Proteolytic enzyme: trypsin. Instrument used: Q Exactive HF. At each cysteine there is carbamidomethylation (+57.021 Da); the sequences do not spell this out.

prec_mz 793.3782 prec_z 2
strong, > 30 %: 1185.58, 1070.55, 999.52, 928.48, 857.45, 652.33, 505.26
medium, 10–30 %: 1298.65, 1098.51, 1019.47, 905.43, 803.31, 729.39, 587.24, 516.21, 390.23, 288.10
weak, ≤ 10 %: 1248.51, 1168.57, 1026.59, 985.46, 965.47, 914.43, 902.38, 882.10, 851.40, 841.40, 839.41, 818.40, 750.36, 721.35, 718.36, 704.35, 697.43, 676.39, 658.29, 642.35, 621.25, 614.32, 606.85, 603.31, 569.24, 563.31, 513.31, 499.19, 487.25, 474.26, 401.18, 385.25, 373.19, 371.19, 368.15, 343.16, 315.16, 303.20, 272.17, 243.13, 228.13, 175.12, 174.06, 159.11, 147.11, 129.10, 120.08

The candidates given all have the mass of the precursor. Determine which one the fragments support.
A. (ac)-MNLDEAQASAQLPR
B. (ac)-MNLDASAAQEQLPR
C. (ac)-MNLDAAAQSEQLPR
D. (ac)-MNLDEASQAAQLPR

Candidate C. In terms of matched b and y ions, the counts are 11 for A, 14 for B, 18 for C and 12 for D.

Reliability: high, 90%
Peaks accounted for: y1+ 175.12, y2+ 272.17, y3+ 385.25, y4+ 513.31, y5+ 642.35, y6+ 729.39, y7+ 857.45, y8+ 928.48, y9+ 999.52, y10+ 1070.55, y11+ 1185.58, y12+ 1298.65, b1+ 174.06, b2+ 288.10, b3+ 401.18, b4+ 516.21, b5+ 587.24, b6+ 658.29, y11-NH3+ 1168.57, b4-NH3+ 499.19, b5-H2O+ 569.24, a3+ 373.19, int NL 228.13, int NLD 343.16, int EQL 371.19